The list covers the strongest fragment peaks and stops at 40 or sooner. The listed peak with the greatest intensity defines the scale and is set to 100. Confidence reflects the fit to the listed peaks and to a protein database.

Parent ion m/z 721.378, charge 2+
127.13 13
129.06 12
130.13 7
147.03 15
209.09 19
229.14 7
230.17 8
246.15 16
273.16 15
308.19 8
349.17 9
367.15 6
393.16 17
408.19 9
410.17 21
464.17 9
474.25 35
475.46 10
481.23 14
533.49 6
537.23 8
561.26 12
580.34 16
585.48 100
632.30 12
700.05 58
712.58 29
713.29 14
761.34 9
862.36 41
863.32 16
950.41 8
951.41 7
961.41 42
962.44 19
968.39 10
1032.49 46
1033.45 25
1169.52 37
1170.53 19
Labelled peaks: 147.03 [y1 +K], 246.15 [y2 +V], 474.25 [y4 +PM], 561.26 [y5 +S], 632.30 [y6 +A], 761.34 [y7 +E], 862.36 [y8 +T], 961.41 [y9 +V], 1032.49 [y10 +A], 1169.52 [y11 +H], 585.48 [y11^2+], 273.16 [b2 +TK[Carbamyl]], 410.17 [b3 +H], 481.23 [b4 +A], 580.34 [b5 +V], 968.39 [b9], 533.49 [b10^2+ +P], 129.06 [y1-H2O], 229.14 [y2-NH3], 393.16 [b3-NH3], 464.17 [b4-NH3], 950.41 [b9-H2O], 712.58 [parent-H2O^2+], 713.29 [parent-NH3^2+], 863.32 [y8 13C], 962.44 [y9 13C], 1033.45 [y10 13C], 1170.53 [y11 13C]
Candidate peptides:
#1 TK[Carbamyl]HAVTEASPMVK: 0.85
#2 [Carbamyl]-TKHAVTEASPMVK: 0.05
Positional isomers that this scan does not fully resolve.
Mods: carbamylation on K2 | Intensity explained: 79% | Bond coverage: 11 of 12 | Observed mass: 1440.741 Da

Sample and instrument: The digestion used trypsin. MS2 spectra: HCD, acquired on Orbitrap Fusion. Fragment m/z values are accurate only to about 0.5.